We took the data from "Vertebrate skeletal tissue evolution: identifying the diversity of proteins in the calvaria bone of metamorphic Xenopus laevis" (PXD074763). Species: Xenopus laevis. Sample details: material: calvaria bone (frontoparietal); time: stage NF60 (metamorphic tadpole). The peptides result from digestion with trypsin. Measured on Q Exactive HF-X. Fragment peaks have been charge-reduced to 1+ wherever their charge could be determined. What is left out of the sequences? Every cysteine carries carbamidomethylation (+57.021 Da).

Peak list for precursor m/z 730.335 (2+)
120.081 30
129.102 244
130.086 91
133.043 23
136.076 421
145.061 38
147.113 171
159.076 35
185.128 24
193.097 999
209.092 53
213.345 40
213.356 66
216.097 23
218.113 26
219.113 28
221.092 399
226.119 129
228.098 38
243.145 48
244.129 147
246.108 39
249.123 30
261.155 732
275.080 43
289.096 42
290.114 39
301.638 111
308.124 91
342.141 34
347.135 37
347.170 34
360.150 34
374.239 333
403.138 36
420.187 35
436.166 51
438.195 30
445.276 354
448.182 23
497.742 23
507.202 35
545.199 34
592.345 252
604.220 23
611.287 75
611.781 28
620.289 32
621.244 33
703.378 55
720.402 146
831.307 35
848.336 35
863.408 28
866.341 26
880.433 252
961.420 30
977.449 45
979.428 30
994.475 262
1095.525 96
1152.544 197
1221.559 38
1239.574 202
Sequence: GYSGTNCQFAINK 0.99
Calculated mass: 1458.6562 Da
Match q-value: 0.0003
From protein: Vitamin K-dependent protein Z (proz.L, A0A1L8HH14)
Measured neutral mass: 1458.655 Da
Fragment assignments: 120.081: imm F | 129.102: y(1)-H2O | 130.086: y(1)-NH3 | 133.043: imm C(cam) | 136.076: imm Y | 145.061: internal SG | 147.113: y(1) | 159.076: internal GT | 185.128: internal AI | 193.097: a(2) | 216.097: internal TN | 219.113: internal FA | 221.092: b(2) | 228.098: internal SGT-H2O | 243.145: y(2)-H2O | 244.129: y(2)-NH3 | 246.108: internal SGT | 261.155: y(2) | 275.080: internal NC | 289.096: internal CQ | 290.114: b(3)-H2O | 308.124: b(3) | 347.135: b(4)-H2O | 347.170: internal QFA | 360.150: internal SGTN | 374.239: y(3) | 403.138: internal NCQ | 436.166: internal CQF | 445.276: y(4) | 448.182: b(5)-H2O | 497.742: y(8)^2 | 507.202: internal CQFA | 592.345: y(5) | 611.287: y(11)-H2O^2 | 611.781: y(11)-NH3^2 | 620.289: y(11)^2 | 703.378: y(6)-NH3 | 720.402: y(6) | 863.408: y(7)-NH3 | 880.433: y(7) | 977.449: y(8)-NH3 | 994.475: y(8) | 1095.525: y(9) | 1152.544: y(10) | 1221.559: y(11)-H2O | 1239.574: y(11)